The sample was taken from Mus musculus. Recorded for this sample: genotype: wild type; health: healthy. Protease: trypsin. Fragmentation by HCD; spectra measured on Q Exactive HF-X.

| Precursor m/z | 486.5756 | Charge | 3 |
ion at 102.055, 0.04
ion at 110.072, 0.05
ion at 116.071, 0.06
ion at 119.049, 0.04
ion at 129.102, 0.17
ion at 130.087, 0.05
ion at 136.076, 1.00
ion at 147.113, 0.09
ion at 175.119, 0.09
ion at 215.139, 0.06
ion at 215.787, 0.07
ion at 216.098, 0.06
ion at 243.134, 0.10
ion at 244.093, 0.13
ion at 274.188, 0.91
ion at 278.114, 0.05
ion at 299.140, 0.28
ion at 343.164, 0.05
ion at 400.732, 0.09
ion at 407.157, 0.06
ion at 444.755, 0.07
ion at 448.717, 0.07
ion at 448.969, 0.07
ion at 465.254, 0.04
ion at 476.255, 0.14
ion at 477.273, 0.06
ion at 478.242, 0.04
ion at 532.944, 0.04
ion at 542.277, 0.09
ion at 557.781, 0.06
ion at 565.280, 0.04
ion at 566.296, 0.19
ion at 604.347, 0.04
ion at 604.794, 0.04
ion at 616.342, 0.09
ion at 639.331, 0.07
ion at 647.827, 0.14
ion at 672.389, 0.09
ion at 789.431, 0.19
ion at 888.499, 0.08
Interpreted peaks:
  147.113 y1+
  476.255 y4+
  604.347 y5+
  789.431 y7+
  888.499 y8+
  444.755 y8++
  566.296 y10++
  647.827 y11++
  129.102 y1-H2O+
  130.087 y1-NH3+
  557.781 y10-NH3++
  299.140 a2+
  216.098 int. NE-CO
  244.093 int. NE
  278.114 int. YN
  343.164 int. NEV
  407.157 int. YNE
  102.055 imm(E)
  136.076 imm(Y)
Rank 1: YYNEVGQKPTMK [0.99]
Molecular formula: C65H100N16O20S
Calculated mass: 1456.7021 Da
Mass error: +2.0 ppm
Backbone bonds with an ion: 7 of 11
From protein: Ferrochelatase, mitochondrial (Fech, P22315)
Residues: 208-219